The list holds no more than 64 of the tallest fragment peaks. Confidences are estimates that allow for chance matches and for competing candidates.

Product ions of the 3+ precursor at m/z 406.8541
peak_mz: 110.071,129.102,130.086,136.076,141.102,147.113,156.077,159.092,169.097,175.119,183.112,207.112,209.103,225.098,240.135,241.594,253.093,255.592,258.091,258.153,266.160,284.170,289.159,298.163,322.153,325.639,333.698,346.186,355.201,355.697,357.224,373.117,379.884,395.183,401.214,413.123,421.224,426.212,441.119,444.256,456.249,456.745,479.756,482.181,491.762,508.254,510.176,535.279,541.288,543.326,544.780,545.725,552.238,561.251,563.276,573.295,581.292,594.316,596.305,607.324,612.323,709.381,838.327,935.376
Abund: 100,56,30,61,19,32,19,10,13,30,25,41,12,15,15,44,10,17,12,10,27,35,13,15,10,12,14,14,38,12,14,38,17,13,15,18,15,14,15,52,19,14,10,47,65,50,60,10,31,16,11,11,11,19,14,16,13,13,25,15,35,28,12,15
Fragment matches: y1 +K at 147.113; y2 +H at 284.170; y4 +WA at 541.288; y5 +A at 612.323; y6 +P at 709.381; y9 2+ +C[Carbamidomethyl]DH at 561.251; b2 +PC[Carbamidomethyl] at 258.091; b3 +D at 373.117; b4 +H at 510.176; b4 2+ at 255.592; b8 at 935.376; y1-H2O at 129.102; y1-NH3 at 130.086; y2-H2O at 266.160; y9-H2O 2+ at 552.238; a4 at 482.181; internal-WAH at 395.183; internal-C[Carbamidomethyl]DH at 413.123; internal-PAWA at 426.212; internal-PAWAH at 563.276; immonium H at 110.071; immonium W at 159.092
Call: PC[Carbamidomethyl]DHPAWAHK
Estimated probability: 99%
Theoretical neutral mass: 1217.5400 Da
Precursor error: +0.4 ppm
Matched intensity: 43%
Backbone bonds with an ion: 8 of 9
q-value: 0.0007
Residues the ladder does not order: W7-A8

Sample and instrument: Conditions of this sample: run type: standard; material: synthetic tryptic peptide pool. The instrument in this experiment was Orbitrap Fusion ETD; ions were fragmented by HCD. The sample consists of synthetic peptides.